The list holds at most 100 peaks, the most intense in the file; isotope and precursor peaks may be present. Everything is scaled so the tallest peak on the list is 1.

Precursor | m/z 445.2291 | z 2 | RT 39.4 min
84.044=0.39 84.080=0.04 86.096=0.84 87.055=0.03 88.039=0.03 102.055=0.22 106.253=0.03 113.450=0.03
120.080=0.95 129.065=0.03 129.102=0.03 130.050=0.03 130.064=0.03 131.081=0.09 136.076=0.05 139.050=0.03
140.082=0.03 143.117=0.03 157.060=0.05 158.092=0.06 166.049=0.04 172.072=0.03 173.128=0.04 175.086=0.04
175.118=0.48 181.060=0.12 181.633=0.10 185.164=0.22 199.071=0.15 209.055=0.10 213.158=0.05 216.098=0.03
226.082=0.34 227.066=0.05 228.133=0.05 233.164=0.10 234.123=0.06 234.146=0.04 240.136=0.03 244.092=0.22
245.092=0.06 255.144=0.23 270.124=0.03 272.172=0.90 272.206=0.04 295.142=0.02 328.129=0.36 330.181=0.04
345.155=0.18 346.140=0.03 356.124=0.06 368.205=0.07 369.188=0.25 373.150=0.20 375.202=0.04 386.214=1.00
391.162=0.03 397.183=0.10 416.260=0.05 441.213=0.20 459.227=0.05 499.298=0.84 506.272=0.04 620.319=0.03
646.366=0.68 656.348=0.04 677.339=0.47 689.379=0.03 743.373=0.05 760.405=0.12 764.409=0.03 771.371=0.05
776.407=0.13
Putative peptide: ENFLNPR
Conf.: 99%
Lower-ranked matches: none close
Calculated monoisotopic mass: 888.4454 Da; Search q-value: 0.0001; Precursor neutral mass: 888.444 Da; Specificity: one end was not made by the enzyme
Labelled peaks: 386.214 y3+ | 120.080 imm(F) | 272.172 y2+ | 86.096 imm(L/I) | 499.298 y4+ | 646.366 y5+ | 175.118 y1+ | 84.044 imm(E-H2O) | 226.082 b2-H2O+ | 369.188 y3-NH3+ | 255.144 y2-NH3+ | 244.092 b2+ | 102.055 a1+ | 373.150 b3-H2O+ | 760.405 y6+ | 368.205 y3-H2O+ | 158.092 y1-NH3+ | 228.133 internal-LN | 227.066 b2-NH3+ | 375.202 internal-NFL | 216.098 a2+ | 87.055 imm(N) | 391.162 b3+

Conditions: Source organism: Arabidopsis thaliana. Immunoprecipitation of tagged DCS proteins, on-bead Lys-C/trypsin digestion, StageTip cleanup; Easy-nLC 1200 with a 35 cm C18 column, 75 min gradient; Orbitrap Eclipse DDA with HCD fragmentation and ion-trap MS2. Recorded for this sample: genotype: DCS1 overexpression (YFP tag); treatment: immunoprecipitation bait DCS1 (YFP tag). Proteolytic enzyme: trypsin. MS2 fragmentation method: HCD.